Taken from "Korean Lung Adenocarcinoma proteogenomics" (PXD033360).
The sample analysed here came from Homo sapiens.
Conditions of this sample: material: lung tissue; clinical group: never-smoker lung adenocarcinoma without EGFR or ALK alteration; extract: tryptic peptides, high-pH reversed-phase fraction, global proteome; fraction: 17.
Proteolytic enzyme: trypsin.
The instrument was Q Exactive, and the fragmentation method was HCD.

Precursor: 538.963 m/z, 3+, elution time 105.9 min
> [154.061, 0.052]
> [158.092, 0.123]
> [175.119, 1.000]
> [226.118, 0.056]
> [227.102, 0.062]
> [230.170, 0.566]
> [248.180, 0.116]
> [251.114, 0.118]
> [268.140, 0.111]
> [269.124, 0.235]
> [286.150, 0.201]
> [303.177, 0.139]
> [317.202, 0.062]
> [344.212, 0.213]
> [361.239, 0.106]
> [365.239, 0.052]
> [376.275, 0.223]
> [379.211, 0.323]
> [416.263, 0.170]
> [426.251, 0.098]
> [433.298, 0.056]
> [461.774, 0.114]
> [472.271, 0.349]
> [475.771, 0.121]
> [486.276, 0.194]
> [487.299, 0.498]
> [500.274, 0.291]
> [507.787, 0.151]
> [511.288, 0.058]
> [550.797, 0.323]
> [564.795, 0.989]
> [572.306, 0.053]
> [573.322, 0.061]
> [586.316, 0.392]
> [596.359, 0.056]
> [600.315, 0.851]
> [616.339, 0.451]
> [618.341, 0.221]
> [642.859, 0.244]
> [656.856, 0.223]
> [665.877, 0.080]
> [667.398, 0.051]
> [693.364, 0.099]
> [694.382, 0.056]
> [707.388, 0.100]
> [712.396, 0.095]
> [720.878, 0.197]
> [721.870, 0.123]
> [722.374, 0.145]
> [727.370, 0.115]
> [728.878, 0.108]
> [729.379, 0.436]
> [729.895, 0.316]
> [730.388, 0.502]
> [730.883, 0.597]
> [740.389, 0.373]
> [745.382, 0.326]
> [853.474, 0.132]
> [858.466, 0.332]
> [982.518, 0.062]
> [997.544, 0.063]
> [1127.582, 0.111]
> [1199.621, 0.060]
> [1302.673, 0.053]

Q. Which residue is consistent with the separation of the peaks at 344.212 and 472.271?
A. The gap equals 128.059 and corresponds to glutamine (Q), which has a residue mass of 128.059.

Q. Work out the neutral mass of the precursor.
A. The value is 1613.867 Da, the product of (m/z − 1.00728) and 3.

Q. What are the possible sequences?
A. [+229.1629]-NQERLEEALQR
Certainty: very high, 99%
Other possibilities: none

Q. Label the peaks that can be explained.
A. y1 (175.119); y2 (303.177); y3 (416.263); y4 (487.299); y5 (616.339); y6 (745.382); y7 (858.466); y8++ (507.787); y9++ (572.306); b1 (344.212); b2 (472.271); b4++ (379.211); b6++ (500.274); b7++ (564.795); b8 (1199.621); b8++ (600.315); b9++ (656.856); b10++ (720.878); y1-NH3 (158.092); y2-NH3 (286.150); y6-H2O (727.370); y8-NH3 (997.544); b4-NH3 (740.389); b5-NH3 (853.474); b6-NH3 (982.518); a3 (573.322); whole tag (230.170)

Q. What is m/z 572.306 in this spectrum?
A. You are looking at y9++ at m/z 572.306, which corresponds to the last 9 residues (ERLEEALQR), charge 2+.